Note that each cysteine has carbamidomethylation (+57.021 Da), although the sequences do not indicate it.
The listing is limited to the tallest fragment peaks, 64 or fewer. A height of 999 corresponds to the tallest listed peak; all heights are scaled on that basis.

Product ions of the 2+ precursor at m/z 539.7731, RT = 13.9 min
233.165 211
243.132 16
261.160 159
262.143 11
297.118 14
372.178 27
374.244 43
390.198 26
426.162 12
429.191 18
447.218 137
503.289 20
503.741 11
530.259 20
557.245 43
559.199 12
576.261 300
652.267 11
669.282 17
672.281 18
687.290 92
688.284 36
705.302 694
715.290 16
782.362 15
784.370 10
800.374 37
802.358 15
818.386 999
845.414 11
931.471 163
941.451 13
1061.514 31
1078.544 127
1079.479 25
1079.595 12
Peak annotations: 262.14 is y2 +DK, 390.20 is y3 +Q, 447.22 is y4 +G, 576.26 is y5 +E, 705.30 is y6 +E, 818.39 is y7 +I, 931.47 is y8 +L, 261.16 is b2 +FL, 374.24 is b3 +I, 503.29 is b4 +E, 687.29 is y6-H2O, 688.28 is y6-NH3, 800.37 is b7-NH3, 233.17 is a2, 1078.54 is prec, 243.13 is internal IE, 372.18 is internal IEE
Interpretation: FLIEEGQDK (near certain)
Formula: C48H75N11O17
Theoretical neutral mass: 1077.5342 Da
Precursor error: -2.4 ppm
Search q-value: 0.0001
Organism: Akkermansia muciniphila
Neutral mass: 1077.532 Da
Stretches of unproven order: D8-K9

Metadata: Taxon: Akkermansia muciniphila ATCC BAA-835. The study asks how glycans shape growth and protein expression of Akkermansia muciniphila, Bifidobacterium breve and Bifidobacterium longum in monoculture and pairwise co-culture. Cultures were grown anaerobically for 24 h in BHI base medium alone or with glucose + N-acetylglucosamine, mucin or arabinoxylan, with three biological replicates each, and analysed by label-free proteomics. Experimental condition: strain: ATCC BAA-835; treatment: monoculture; medium: BHI base medium; material: cell pellet; time: 24 h. Protein cleavage by trypsin. Instrument: timsTOF Pro.